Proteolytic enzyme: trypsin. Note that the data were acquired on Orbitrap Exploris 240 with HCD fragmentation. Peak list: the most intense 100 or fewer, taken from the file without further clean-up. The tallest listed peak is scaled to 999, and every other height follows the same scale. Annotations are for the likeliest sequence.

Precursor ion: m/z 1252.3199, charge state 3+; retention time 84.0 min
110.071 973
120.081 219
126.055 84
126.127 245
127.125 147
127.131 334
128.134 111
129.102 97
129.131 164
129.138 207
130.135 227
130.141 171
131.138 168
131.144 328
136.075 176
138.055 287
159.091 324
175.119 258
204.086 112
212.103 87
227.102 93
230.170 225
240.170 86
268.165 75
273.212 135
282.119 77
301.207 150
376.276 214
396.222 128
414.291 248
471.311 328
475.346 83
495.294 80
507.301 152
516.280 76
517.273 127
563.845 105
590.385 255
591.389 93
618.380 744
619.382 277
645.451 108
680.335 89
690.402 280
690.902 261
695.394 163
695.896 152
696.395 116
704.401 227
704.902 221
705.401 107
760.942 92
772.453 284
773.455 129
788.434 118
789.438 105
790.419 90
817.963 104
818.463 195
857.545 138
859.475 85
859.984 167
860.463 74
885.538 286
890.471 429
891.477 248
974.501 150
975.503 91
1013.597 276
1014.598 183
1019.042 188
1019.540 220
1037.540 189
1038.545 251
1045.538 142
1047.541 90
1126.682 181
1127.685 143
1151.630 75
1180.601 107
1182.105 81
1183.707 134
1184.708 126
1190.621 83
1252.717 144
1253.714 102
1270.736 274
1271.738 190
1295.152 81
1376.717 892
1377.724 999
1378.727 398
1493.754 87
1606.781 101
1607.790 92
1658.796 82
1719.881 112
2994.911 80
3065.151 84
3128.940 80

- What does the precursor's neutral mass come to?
  3753.938 Da, where the mass equals 3 times (m/z − 1.00728).

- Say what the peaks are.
  y1 +R at 175.119; y5 at 517.273; y6 +Y at 680.335; y8 +PI at 890.471; y9 +F at 1037.540; y12 +PEL at 1376.717; b1 +[+229.1629]-A at 301.207; b2 +L at 414.291; b3 +G at 471.311; b4 +F at 618.380; b6 +PG at 772.453; b7 +I at 885.538; b8 +Q at 1013.597; b9 +I at 1126.682; b10 +G at 1183.707; b11 +S at 1270.736; b12 2+ +H at 704.401; b13 2+ +I at 760.942; b14 2+ +N at 817.963; b17 2+ +TWD at 1019.042; b12-H2O 2+ at 695.394; b15-H2O 2+ at 859.475; a1 at 273.212; a4 at 590.385; a7 at 857.545; internal PE at 227.102; internal PGI at 268.165; internal GSH at 282.119; internal PGIQ at 396.222; internal PIYAA at 516.280; immonium H at 110.071; immonium F at 120.081; immonium Y at 136.075; immonium W at 159.091; intact tag at 230.170; tag reporter at 126.127; tag reporter at 127.125; tag reporter at 127.131; tag reporter at 128.134; tag reporter at 129.131; tag reporter at 129.138; tag reporter at 130.135; tag reporter at 130.141; tag reporter at 131.138; tag reporter at 131.144; a4 M+1 at 591.389; b4 M+1 at 619.382; b12-H2O 2+ M+1 at 695.896; b12-H2O 2+ M+2 at 696.395; b12 2+ M+1 at 704.902; b12 2+ M+2 at 705.401; b6 M+1 at 773.455; b14 2+ M+1 at 818.463; b15-H2O 2+ M+1 at 859.984; y8 M+1 at 891.477; b8 M+1 at 1014.598; b17 2+ M+1 at 1019.540; b9 M+1 at 1127.685; b10 M+1 at 1184.708; b11 M+1 at 1271.738; y12 M+1 at 1377.724; y12 M+2 at 1378.727

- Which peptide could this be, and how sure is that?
  [+229.1629]-ALGFPGIQIGSHINTWDLNDPELFPIYAAAER, 0.99

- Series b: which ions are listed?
  b1, b2, b3, b4, b6, b7, b8, b9, b10, b11, b12, b13, b14 and b17.